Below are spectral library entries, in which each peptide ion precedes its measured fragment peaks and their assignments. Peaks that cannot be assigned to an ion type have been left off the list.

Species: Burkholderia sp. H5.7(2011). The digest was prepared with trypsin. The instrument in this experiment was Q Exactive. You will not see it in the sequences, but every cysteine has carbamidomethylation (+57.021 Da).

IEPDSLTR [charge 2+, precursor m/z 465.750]
70.066 541 = P immonium
74.061 34 = T immonium
84.045 44 = E-H2O immonium
86.097 999 = L/I immonium
102.056 69 = E immonium
158.093 25 = y1-NH3
175.119 186 = y1
185.093 68 = PD-CO internal
213.087 86 = PD internal
215.139 545 = a2
243.134 218 = b2
276.168 66 = y2
300.120 29 = PDS internal
335.679 70 = y6-H2O²⁺
344.685 523 = y6²⁺
389.250 36 = y3
476.283 385 = y4
591.310 315 = y5
671.337 24 = y6-NH3
688.363 889 = y6
817.401 39 = y7
Estimated confidence: high, 99%

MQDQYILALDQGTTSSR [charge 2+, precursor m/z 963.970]
175.119 55 = y1
243.080 65 = b2-NH3
244.093 197 = QD internal
260.107 237 = b2
262.152 20 = y2
292.129 43 = QY internal
349.182 51 = y3
358.107 33 = b3-NH3
372.151 85 = QDQ internal
375.135 181 = b3
388.185 21 = QGTT internal
405.214 35 = QYI internal
407.157 205 = DQY internal
450.234 81 = y4
475.200 21 = a4
486.165 58 = b4-NH3
503.192 164 = b4
520.242 84 = DQYI internal
535.215 64 = QDQY internal
551.277 33 = y5
608.299 146 = y6
638.257 88 = a5
649.231 52 = b5-NH3
666.256 213 = b5
704.359 17 = y13-NH3²⁺
719.339 66 = y7-NH3
736.360 419 = y7
751.348 33 = a6
761.339 46 = b6-H2O
762.325 17 = b6-NH3
779.341 110 = b6
833.373 19 = y8-H2O
851.386 496 = y8
892.420 35 = b7
946.456 18 = y9-H2O
1035.509 894 = y10
1130.580 39 = y11-H2O
1131.560 34 = y11-NH3
1148.594 999 = y11
1261.679 581 = y12
1424.740 266 = y13
1535.789 29 = y14-NH3
1552.814 63 = y14
1667.831 172 = y15
Estimated confidence: high, 99%

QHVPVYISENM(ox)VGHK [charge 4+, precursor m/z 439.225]
129.103 101 = y1-H2O
130.086 67 = y1-NH3
136.076 999 = Y immonium
147.113 89 = y1
173.129 64 = IS-CO internal
189.087 95 = SE-CO internal
195.088 55 = GH internal
201.123 49 = IS internal
217.081 81 = SE internal
248.115 79 = b2-H2O
249.098 156 = b2-NH3
249.160 336 = YI-CO internal
266.125 165 = b2
277.154 52 = YI internal
284.172 52 = y2
341.194 116 = y3
347.182 137 = b3-H2O
348.166 169 = b3-NH3
351.174 44 = y6²⁺
365.193 502 = b3
427.212 76 = y8-CH4SO²⁺
450.701 46 = y8-NH3²⁺
459.210 289 = y8²⁺
462.245 69 = b4
515.752 64 = y9²⁺
543.307 93 = b5-H2O
544.292 95 = b5-NH3
561.311 201 = b5
637.337 64 = y6-CH4SO
701.341 150 = y6
724.377 61 = b6
853.416 169 = y8-CH4SO
917.415 269 = y8
Estimated confidence: high, 99%

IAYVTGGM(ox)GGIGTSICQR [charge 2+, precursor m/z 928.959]
136.076 743 = Y immonium
157.134 77 = a2
175.119 159 = y1
185.129 297 = b2
201.124 67 = VT internal
235.108 97 = AY internal
235.144 237 = YV-CO internal
263.139 109 = YV internal
334.177 88 = AYV internal
346.178 57 = YVT-H2O internal
348.192 847 = b3
363.135 63 = TGGM(ox) internal
364.188 80 = YVT internal
419.267 182 = a4
435.223 66 = AYVT internal
447.264 107 = b4
463.209 383 = y3
530.297 63 = b5-H2O
548.310 45 = b5
576.296 127 = y4
662.351 42 = b7
663.327 317 = y5
673.833 40 = y14-CH4SO²⁺
696.826 48 = y14-H2O²⁺
705.829 102 = y14²⁺
746.358 57 = y6-H2O
755.368 58 = y15²⁺
764.371 183 = y6
803.388 53 = y7-H2O
804.375 56 = y7-NH3
821.395 999 = y7
827.892 33 = y16-H2O²⁺
923.433 52 = b10
934.480 195 = y8
991.502 233 = y9
1030.509 35 = y10-H2O
1048.523 610 = y10
1131.560 85 = y11-CH4SO
1188.579 160 = y12-CH4SO
1195.559 103 = y11
1245.602 408 = y13-CH4SO
1252.582 174 = y12
1309.603 547 = y13
1346.650 538 = y14-CH4SO
1392.627 46 = y14-H2O
1410.649 604 = y14
1445.720 78 = y15-CH4SO
1509.717 111 = y15
Estimated confidence: high, 99%

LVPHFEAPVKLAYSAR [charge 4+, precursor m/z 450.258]
136.076 126 = Y immonium
157.134 72 = LA-CO internal
158.093 66 = y1-NH3
169.134 103 = VP-CO internal
175.119 167 = y1
185.129 62 = LA internal
185.165 999 = a2
197.129 71 = VP internal
207.125 95 = PH-CO internal
213.160 200 = b2
235.119 583 = PH internal
249.124 42 = FE-CO internal
268.166 102 = APV internal
277.120 92 = FE internal
285.135 92 = HF internal
325.225 51 = PVK internal
333.189 105 = y3
382.187 46 = PHF internal
404.740 75 = y7²⁺
485.214 90 = HFEA internal
496.252 350 = y4
496.938 173 = y13³⁺
502.800 147 = y9²⁺
511.229 104 = PHFE internal
529.286 99 = y14³⁺
529.622 124 = y14³⁺ isotope
538.317 149 = y10²⁺
567.289 831 = y5
576.328 171 = b5-H2O
582.268 325 = PHFEA internal
602.839 48 = y11²⁺
676.376 268 = y12²⁺
679.325 49 = PHFEAP internal
680.375 770 = y6
744.903 108 = y13²⁺
808.469 277 = y7
1004.591 116 = y9
1075.629 42 = y10
Estimated confidence: high, 99%